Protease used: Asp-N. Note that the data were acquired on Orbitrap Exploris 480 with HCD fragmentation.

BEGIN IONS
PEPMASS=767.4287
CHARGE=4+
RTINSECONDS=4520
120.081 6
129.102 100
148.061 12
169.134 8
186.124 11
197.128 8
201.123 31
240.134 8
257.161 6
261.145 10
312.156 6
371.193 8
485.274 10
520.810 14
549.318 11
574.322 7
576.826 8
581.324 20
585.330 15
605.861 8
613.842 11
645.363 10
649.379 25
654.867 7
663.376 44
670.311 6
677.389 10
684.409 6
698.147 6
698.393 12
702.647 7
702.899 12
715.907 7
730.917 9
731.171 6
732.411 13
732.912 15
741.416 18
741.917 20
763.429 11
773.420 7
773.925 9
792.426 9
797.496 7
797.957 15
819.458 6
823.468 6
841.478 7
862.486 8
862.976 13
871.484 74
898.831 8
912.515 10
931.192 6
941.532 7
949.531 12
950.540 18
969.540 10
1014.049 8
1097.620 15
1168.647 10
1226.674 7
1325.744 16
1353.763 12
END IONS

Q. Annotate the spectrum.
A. 120.08 = immonium F, 148.06 = y1+, 169.13 = int VP-CO, 186.12 = int GK, 197.13 = int VP, 201.12 = a2+, 257.16 = int KQ, 261.15 = y2+, 312.16 = int PVD, 371.19 = y3-H2O+, 485.27 = b4+, 520.81 = b9++, 574.32 = y5+, 581.32 = y15+++, 585.33 = b10++, 613.84 = b11++, 645.36 = y6+, 654.87 = b12-NH3++, 663.38 = b12++, 702.90 = b13-H2O++, 715.91 = y12++, 773.42 = y13++, 773.93 = y13++ M+1, 792.43 = y7+, 797.50 = b7+, 862.49 = y15-H2O++, 862.98 = y15-NH3++, 871.48 = y15++, 912.52 = b8+, 949.53 = y17++, 1014.05 = y18++, 1226.67 = b11+, 1325.74 = b12+

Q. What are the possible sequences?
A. DLKQKIADKEGVPVDQQRLIFAGKQLE
Confidence: 99%
Alternative assignments: -

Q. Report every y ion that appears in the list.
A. y1, y2, y5, y6, y7, y12, y13, y15, y17 and y18.